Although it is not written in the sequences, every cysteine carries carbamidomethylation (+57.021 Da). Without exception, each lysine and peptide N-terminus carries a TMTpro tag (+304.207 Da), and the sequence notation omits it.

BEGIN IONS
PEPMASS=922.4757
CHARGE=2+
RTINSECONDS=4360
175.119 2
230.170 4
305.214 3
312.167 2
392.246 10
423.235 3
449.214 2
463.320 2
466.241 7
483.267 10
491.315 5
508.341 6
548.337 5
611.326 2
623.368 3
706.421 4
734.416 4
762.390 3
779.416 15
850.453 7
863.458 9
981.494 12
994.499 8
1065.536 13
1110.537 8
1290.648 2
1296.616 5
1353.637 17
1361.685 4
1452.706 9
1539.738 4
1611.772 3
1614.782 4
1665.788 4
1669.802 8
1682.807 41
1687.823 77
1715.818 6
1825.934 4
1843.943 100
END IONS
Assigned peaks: y(1) 175.119 | cleaved tag 305.214 | y(3)-NH3 312.167 | b(1) 392.246 | a(2) 463.320 | y(5)-NH3 466.241 | y(5) 483.267 | b(2) 491.315 | b(3) 548.337 | y(7) 611.326 | a(4) 706.421 | b(4) 734.416 | y(9)-NH3 762.390 | y(9) 779.416 | y(10) 850.453 | b(5) 863.458 | y(11) 981.494 | b(6) 994.499 | b(7) 1065.536 | y(12) 1110.537 | b(10) 1290.648 | y(13) 1296.616 | y(14) 1353.637 | b(11) 1361.685 | y(15) 1452.706 | prec 1843.943
Match: SVGWEMAPAGAPGPGR - 99%
Mods: only the fixed ones
Chemical formula: C75[13C]7H127N21[15N]2O23S
Theoretical neutral mass: 1842.9371 Da
Precursor error: -0.2 ppm
Cleavages seen: 11 of 15
Source protein: Immunoglobulin superfamily member 8 (Igsf8, A0A8I6ANQ3)
Organism: Rattus norvegicus
Neutral mass: 1842.937 Da

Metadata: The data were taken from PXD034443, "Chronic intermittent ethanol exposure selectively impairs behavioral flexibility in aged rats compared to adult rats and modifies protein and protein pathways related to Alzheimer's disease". In terms of species, the sample is from Rattus norvegicus. Recorded for this sample: material: hippocampus; time: young adult (8 weeks old at start); tmt mix: ethanol gavage and water gavage rats; fraction: 3. Proteolytic enzyme: trypsin. Spectrometer: Q Exactive HF.